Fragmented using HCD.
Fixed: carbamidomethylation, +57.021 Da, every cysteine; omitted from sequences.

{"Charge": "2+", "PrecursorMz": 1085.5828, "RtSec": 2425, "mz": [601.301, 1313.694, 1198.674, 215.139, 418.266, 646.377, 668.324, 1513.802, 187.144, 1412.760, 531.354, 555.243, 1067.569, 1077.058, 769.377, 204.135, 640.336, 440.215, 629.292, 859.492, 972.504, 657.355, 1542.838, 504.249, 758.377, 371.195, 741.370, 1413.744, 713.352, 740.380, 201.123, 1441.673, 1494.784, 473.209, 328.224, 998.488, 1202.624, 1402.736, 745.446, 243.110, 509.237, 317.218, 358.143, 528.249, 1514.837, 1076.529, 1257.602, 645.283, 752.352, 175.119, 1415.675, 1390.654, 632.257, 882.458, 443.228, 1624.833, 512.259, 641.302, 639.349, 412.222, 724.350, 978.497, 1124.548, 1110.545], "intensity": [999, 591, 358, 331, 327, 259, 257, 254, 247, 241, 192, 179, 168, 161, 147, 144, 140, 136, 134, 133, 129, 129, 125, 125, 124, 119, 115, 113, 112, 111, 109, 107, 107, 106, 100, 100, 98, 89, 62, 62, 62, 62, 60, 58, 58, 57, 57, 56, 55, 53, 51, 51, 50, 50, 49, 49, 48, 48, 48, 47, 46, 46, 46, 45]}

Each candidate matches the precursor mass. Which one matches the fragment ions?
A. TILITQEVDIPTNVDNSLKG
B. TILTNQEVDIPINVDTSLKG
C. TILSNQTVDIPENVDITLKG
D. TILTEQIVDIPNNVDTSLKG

TILSNQTVDIPENVDITLKG (C).

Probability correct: 98%
Interpreted peaks: a2 = 187.144; LS internal = 201.123; y2 = 204.135; b2 = 215.139; NQ internal = 243.110; y3 = 317.218; b3 = 328.224; y4 = 418.266; PENV internal = 440.215; LSNQ internal = 443.228; y5 = 531.354; PENVD internal = 555.243; b6-H2O = 639.349; b6-NH3 = 640.336; y6 = 646.377; b6 = 657.355; PENVDI internal = 668.324; b7-NH3 = 741.370; y7 = 745.446; y8 = 859.492; b9 = 972.504; b10-H2O = 1067.569; y11 = 1198.674; y12 = 1313.694; y13 = 1412.760; y14 = 1513.802; y15-NH3 = 1624.833